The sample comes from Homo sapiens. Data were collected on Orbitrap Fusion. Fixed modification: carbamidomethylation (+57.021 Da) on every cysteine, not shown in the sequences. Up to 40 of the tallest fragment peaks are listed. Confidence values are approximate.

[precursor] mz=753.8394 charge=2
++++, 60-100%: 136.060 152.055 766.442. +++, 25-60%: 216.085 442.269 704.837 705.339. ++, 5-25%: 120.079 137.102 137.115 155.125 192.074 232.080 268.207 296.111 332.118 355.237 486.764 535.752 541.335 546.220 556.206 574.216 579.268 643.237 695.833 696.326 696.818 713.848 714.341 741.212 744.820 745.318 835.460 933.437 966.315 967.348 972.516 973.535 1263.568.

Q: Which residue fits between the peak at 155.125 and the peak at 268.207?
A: The distance between the peaks is 113.082, which fits the residue mass of leucine or isoleucine (L/I), 113.084.

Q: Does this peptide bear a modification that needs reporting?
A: Yes, it is modified: phosphorylation on S6 and a heavy SILAC label on K14.

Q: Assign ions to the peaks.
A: {"155.125": "y1+", "268.207": "y2+", "355.237": "y3+", "442.269": "y4+", "541.335": "y5+", "766.442": "y8+", "933.437": "y9+", "535.752": "y10++", "579.268": "y11++", "574.216": "b5+", "741.212": "b6+", "966.315": "b9+", "137.115": "y1-H2O+", "835.460": "y9-H3PO4+", "972.516": "y10-H3PO4+", "486.764": "y10-H3PO4++", "332.118": "b3-H2O+", "556.206": "b5-H2O+", "643.237": "b6-H3PO4+", "546.220": "a5+", "704.837": "precursor-H3PO4++", "744.820": "precursor-H2O++", "745.318": "precursor-NH3++", "120.079": "imm. F", "705.339": "precursor-H3PO4++ M+1", "973.535": "y10-H3PO4+ M+1"}

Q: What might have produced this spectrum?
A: DSFSHS(ph)PGAVSSLK(+8)
Match confidence: 99%

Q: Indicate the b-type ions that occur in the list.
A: b5, b6 and b9.